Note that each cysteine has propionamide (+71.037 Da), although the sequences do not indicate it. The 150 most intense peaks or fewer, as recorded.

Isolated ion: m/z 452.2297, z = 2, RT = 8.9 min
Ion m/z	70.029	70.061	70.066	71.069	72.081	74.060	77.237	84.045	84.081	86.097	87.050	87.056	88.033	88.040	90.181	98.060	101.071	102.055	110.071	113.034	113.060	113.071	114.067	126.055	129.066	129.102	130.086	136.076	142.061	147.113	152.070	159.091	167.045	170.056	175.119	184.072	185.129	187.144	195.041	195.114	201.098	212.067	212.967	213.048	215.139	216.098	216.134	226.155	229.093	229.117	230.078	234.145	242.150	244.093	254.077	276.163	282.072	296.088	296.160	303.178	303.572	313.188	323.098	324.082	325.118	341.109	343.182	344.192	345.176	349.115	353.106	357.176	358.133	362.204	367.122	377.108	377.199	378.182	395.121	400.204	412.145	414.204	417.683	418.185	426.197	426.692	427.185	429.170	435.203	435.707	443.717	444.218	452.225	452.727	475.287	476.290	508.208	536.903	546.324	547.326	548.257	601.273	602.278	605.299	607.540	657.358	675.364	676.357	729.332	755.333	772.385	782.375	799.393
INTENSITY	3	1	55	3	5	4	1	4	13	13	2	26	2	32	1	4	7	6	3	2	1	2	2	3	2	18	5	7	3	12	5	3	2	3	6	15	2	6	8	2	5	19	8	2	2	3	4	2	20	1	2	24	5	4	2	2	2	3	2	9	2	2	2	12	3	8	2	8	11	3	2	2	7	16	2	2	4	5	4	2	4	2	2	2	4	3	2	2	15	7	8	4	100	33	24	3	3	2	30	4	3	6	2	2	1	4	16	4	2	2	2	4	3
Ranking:
  NNEALQSK: 0.99
Intensity explained: 42% | Bonds covered: 6 of 7 | Protein's organism: Bos taurus | Measured neutral mass: 902.445 Da | Termini: one end was not made by the enzyme | Residues whose order the peaks leave open: none
Ions assigned:
y5: 546.32
a1: 87.06
y4: 475.29
y2: 234.15
b2: 229.09
b2-NH3: 212.07
y1-H2O: 129.10
y6: 675.36
y3: 362.20
immonium K-NH3: 84.08
immonium L/I: 86.10
y1: 147.11
y3-NH3: 345.18
prec-NH3++: 443.72
b3-NH3: 341.11
y3-H2O: 344.19
b3: 358.13
immonium Q: 101.07
immonium E: 102.06
a2: 201.10
int. LQ: 242.15
y1-NH3: 130.09
y5 iso1: 547.33
y2-H2O: 216.13
immonium E-H2O: 84.05
y6-H2O: 657.36
b4-NH3: 412.15
prec-NH3++ iso1: 444.22
int. NE: 244.09
y4 iso1: 476.29
int. QS: 216.10
int. ALQ: 313.19
b4: 429.17
y7-NH3: 772.39
int. AL: 185.13

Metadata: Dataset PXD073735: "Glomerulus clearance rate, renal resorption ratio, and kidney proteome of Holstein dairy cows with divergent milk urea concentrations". Species of origin: Bos taurus. Sample conditions: strain: German Holstein; material: kidney cortex and medulla; medium: total mixed ration, 15% crude protein. Proteolytic enzyme: trypsin. Measurements were performed with Q Exactive HF as the instrument.